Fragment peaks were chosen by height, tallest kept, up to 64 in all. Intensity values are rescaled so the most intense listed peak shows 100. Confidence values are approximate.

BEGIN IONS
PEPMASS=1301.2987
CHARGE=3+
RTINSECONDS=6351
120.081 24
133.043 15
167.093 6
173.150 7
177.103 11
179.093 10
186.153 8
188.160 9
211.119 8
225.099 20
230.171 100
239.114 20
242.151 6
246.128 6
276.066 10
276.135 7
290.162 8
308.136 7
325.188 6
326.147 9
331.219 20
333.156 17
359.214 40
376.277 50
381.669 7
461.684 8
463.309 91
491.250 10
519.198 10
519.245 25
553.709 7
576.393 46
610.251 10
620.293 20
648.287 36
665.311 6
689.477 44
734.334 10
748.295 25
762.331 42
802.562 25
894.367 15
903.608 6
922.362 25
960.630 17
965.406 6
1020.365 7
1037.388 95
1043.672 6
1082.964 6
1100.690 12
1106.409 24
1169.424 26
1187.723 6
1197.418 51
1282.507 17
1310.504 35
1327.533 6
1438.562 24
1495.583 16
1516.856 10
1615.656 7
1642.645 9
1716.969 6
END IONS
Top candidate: (tmt)-EC(cam)ENC(cam)DC(cam)LQGFQLTHSLGGGTGSGM(ox)GTLLISK(tmt)
Chance of being right: 0.99
Also possible: none found
Modified residues: a TMT 6/10/11-plex tag on the N-terminus, carbamidomethylation on C2, carbamidomethylation on C5, carbamidomethylation on C7, oxidation on M25 and a TMT 6/10/11-plex tag on K32
Calculated mass: 3900.8520 Da
Mass error: +5.7 ppm
Explained intensity: 85%
Bond coverage: 18 of 31
Organism: Mus musculus
Ions assigned: 230.171 -> whole tag, 1037.388 -> b6, 463.309 -> y2, 1197.418 -> b7, 376.277 -> y1, 576.393 -> y3, 689.477 -> y4, 762.331 -> b4, 359.214 -> b1, 648.287 -> b3, 1310.504 -> b8, 1169.424 -> a7, 802.562 -> y5, 922.362 -> b5, 519.245 -> b2, 1438.562 -> b9, 120.081 -> F immonium, 331.219 -> a1, 620.293 -> a3, 225.099 -> internal HS, 239.114 -> internal TH, 960.630 -> y7, 1282.507 -> a8, 333.156 -> internal QGF, 1495.583 -> b10, 894.367 -> a5, 133.043 -> C(cam) immonium, 1100.690 -> y9-CH4SO, 1516.856 -> y15-CH4SO, 491.250 -> a2, 734.334 -> a4, 276.066 -> internal C(cam)D, 326.147 -> internal THS, 1642.645 -> b11, 211.119 -> internal TH-CO, 308.136 -> internal THS-H2O, 276.135 -> internal FQ, 1020.365 -> b6-NH3, 242.151 -> internal LQ, 1043.672 -> y8-CH4SO, 1716.969 -> y17-CH4SO, 1187.723 -> y10-CH4SO, 903.608 -> y6

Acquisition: Material from Mus musculus was analysed. Digestion was done with trypsin. The spectra were recorded on Orbitrap Fusion Lumos.